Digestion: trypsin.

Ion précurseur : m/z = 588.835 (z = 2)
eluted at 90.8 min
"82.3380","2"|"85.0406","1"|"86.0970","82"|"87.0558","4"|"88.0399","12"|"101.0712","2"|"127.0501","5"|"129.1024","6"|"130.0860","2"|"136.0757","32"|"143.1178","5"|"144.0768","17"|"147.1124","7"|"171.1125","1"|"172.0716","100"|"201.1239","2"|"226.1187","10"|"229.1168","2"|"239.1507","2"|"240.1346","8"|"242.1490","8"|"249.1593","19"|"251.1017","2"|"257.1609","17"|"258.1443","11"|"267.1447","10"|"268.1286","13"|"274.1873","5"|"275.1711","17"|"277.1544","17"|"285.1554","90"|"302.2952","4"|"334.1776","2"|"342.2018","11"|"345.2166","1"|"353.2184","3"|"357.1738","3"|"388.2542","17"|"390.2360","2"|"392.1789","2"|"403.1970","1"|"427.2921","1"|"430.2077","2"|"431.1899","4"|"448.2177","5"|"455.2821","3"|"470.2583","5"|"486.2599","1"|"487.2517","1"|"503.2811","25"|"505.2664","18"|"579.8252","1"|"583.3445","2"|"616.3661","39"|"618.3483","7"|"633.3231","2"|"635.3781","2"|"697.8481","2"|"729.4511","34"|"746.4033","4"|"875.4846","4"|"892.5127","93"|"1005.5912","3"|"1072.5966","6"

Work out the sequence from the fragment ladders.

The precursor has m/z 588.835 and charge 2+, which gives a neutral mass of 1175.655 Da.

y ladder (C-terminus first), start = water + proton (19.018):
y1 147.1124: +128.0946 = K
y2 275.1711: +128.0587 = Q
y3 388.2542: +113.0831 = L/I
y4 503.2811: +115.0269 = D
y5 616.3661: +113.0850 = L/I
y6 729.4511: +113.0850 = L/I
y7 892.5127: +163.0616 = Y
y8 1005.5912: +113.0785 = L/I
Final y -> MH+: 171.07 = a gap that may be G + N (this step gives no order)

b series, read from the N-terminus, beginning at a proton (1.007):
b2 172.0716: +171.0643 = a gap that may be G + N (this step gives no order)
b3 285.1554: +113.0838 = L/I
b4 448.2177: +163.0623 = Y

Reading, N- to C-terminus: <171.0643>LYLLDLQK (unresolved stretches are given as masses). L stands for leucine or isoleucine, which have the same mass.

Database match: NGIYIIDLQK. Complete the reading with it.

171.0643: NG, 171.064 by calculation
The peptide's calculated mass is 1175.655 Da.

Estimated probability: 0.99
Peak annotations: 86.0970 = Imm-L/I; 87.0558 = a1; 88.0399 = Imm-D; 101.0712 = Imm-Q; 129.1024 = y1-H2O; 130.0860 = y1-NH3; 136.0757 = Imm-Y; 143.1178 = int(GI-CO); 144.0768 = a2; 147.1124 = y1; 171.1125 = int(GI); 172.0716 = b2; 201.1239 = int(ID-CO); 229.1168 = int(ID); 242.1490 = int(LQ); 249.1593 = int(IY-CO); 257.1609 = a3; 258.1443 = y2-NH3; 267.1447 = b3-H2O; 268.1286 = b3-NH3; 275.1711 = y2; 277.1544 = int(IY); 285.1554 = b3; 334.1776 = int(GIY); 342.2018 = int(IID); 357.1738 = int(DLQ); 388.2542 = y3; 390.2360 = int(IYI); 430.2077 = b4-H2O; 431.1899 = b4-NH3; 448.2177 = b4; 455.2821 = int(IIDL); 470.2583 = int(IDLQ); 486.2599 = y4-NH3; 503.2811 = y4; 505.2664 = int(YIID); 579.8252 = prec-H2O++; 616.3661 = y5; 729.4511 = y6; 875.4846 = y7-NH3; 892.5127 = y7; 1005.5912 = y8